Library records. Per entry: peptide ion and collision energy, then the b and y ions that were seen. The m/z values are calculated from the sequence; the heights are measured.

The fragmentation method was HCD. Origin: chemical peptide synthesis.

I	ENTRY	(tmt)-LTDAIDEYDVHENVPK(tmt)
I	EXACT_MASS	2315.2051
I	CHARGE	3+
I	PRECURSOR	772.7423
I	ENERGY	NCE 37
#|mass|relative abundance|annotation
1|343.254|8|b1
2|376.276|18|y1
3|444.302|4|b2
4|473.328|100|y2
5|476.774|8|y6 2+
6|526.309|1|y7 2+
7|559.329|21|b3
8|572.397|8|y3
9|630.366|18|b4
10|686.440|14|y4
11|729.875|1|y10 2+
12|743.450|15|b5
13|751.372|6|b11 2+
14|815.482|17|y5
15|815.894|6|b12 2+
16|858.477|23|b6
17|872.915|5|b13 2+
18|922.449|1|b14 2+
19|952.541|5|y6
20|987.520|16|b7
21|1150.583|3|b8
22|1265.610|33|b9
23|1364.678|11|b10
END

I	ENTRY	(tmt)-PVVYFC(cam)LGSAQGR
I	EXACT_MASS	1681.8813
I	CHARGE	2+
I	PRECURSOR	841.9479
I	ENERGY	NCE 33
#|mass|relative abundance|annotation
1|175.119|26|y1
2|232.140|10|y2
3|327.223|7|b1
4|360.199|5|y3
5|426.291|97|b2
6|431.236|8|y4
7|518.268|7|y5
8|525.360|100|b3
9|575.290|19|y6
10|688.423|45|b4
11|835.492|29|b5
12|848.404|27|y8
13|995.473|52|y9
14|1108.606|16|b7
15|1158.536|72|y10
16|1165.628|12|b8
17|1252.660|10|b9
18|1257.604|43|y11
19|1323.697|7|b10
20|1356.673|14|y12
21|1508.777|8|b12
END

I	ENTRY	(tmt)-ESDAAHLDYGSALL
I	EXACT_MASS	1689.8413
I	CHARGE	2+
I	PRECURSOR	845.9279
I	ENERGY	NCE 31
#|mass|relative abundance|annotation
1|245.186|3|y2
2|359.213|3|b1
3|477.248|21|b7 2+
4|534.762|100|b8 2+
5|561.272|15|b3
6|616.293|37|b9 2+
7|623.340|2|y6
8|632.309|8|b4
9|644.804|55|b10 2+
10|688.320|46|b11 2+
11|703.346|36|b5
12|723.839|46|b12 2+
13|780.381|17|b13 2+
14|840.405|21|b6
15|953.489|8|b7
16|988.510|2|y9
17|1068.516|8|b8
18|1231.579|1|b9
END

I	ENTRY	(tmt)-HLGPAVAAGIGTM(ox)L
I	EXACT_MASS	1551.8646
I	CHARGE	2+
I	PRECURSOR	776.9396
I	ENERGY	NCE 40
#|mass|relative abundance|annotation
1|132.102|1|y1
2|279.137|44|y2
3|367.229|100|b1
4|380.185|8|y3
5|437.206|2|y4
6|438.269|74|b7 2+
7|473.787|20|b8 2+
8|480.313|64|b2
9|502.298|26|b9 2+
10|537.335|62|b3
11|634.387|4|b4
12|705.424|49|b5
13|804.493|38|b6
14|875.530|27|b7
15|946.567|13|b8
16|1003.589|30|b9
17|1116.673|2|b10
18|1173.694|1|b11
END